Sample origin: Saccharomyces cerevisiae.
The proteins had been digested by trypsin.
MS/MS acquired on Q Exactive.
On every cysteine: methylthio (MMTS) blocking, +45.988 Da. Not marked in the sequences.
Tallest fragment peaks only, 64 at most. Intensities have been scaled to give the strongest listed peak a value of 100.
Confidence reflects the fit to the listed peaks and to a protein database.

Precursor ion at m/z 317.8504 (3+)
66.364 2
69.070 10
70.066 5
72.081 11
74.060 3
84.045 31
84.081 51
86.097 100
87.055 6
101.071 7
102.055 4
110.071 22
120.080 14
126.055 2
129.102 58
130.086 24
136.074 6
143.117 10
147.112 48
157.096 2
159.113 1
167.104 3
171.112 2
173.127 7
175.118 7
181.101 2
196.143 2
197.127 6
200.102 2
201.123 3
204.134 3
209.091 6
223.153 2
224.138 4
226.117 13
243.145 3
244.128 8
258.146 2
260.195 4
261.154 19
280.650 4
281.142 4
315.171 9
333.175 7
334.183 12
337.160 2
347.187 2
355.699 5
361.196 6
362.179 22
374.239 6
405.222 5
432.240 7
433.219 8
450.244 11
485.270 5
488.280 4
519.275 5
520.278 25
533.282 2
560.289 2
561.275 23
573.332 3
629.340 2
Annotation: 147.11 (y1), 74.06 (y1^2), 261.15 (y2), 374.24 (y3), 573.33 (y5), 355.70 (y6^2), 450.24 (b4), 129.10 (y1-H2O), 130.09 (y1-NH3), 243.15 (y2-H2O), 244.13 (y2-NH3), 485.27 (y4-NH3), 347.19 (y6-NH3^2), 224.14 (b2-H2O), 361.20 (b3-H2O), 362.18 (b3-NH3), 181.10 (b3-H2O^2), 433.22 (b4-NH3), 560.29 (b5-H2O), 561.28 (b5-NH3), 280.65 (b5-H2O^2), 281.14 (b5-NH3^2), 101.07 (a1), 200.10 (int AQ), 337.16 (int HAQ), 84.05 (imm. Q-NH3), 84.08 (imm. K-NH3), 86.10 (imm. L/I), 87.06 (imm. N), 110.07 (imm. H)
Putative peptide: QLHAQINK - almost certain, 99%
PTMs: none
Matched intensity: 71%
Bonds covered: 6 of 7
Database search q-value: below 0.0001
Protein match: Guanine nucleotide-binding protein subunit beta (STE4, P18851)
Position in protein: 48-55
Taxon: Saccharomyces cerevisiae
Measured neutral mass: 950.529 Da
Residues whose order the peaks leave open: Q1-L2